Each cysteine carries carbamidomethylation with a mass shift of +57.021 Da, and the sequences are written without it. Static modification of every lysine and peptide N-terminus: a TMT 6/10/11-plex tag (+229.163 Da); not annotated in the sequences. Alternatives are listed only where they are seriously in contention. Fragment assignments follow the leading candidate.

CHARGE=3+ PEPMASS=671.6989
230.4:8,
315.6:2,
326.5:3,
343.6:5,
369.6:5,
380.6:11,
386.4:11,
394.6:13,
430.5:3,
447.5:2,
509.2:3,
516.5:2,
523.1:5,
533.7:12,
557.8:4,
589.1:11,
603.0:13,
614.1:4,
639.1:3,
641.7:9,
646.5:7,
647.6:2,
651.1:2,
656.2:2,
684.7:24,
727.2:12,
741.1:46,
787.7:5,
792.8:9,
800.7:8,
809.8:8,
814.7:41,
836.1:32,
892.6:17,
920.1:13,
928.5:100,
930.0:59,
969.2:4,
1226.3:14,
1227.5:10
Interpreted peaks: 386.4 -> y4; 533.7 -> y5; 646.5 -> y6; 809.8 -> y7; 614.1 -> y10 2+; 792.8 -> y11 2+; 836.1 -> y12 2+; 343.6 -> b1; 430.5 -> b2; 787.7 -> b3; 394.6 -> b3 2+; 523.1 -> b5 2+; 603.0 -> b6 2+; 684.7 -> b7 2+; 741.1 -> b8 2+; 814.7 -> b9 2+; 920.1 -> b12 2+; 516.5 -> y5-NH3; 647.6 -> y6 isotope
Proposed peptide: LSKPCCYIFPGGR
Confidence: very strong
Matched intensity: 47% | Bonds covered: 9 of 12 | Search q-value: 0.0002 | Measured neutral mass: 2012.075 Da | Residues the ladder does not order: P4-C5, P10-G12

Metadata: Biological source: Homo sapiens. Sample conditions: run type: fraction series; material: hiPSC-derived pancreatic endocrine cells and adult pancreatic islets (mixed in TMT pool); extract: basic pH reversed-phase peptide fraction. Proteolytic enzyme: trypsin. Data were collected with CID fragmentation on Orbitrap Fusion. Fragment m/z values are accurate only to about 0.5.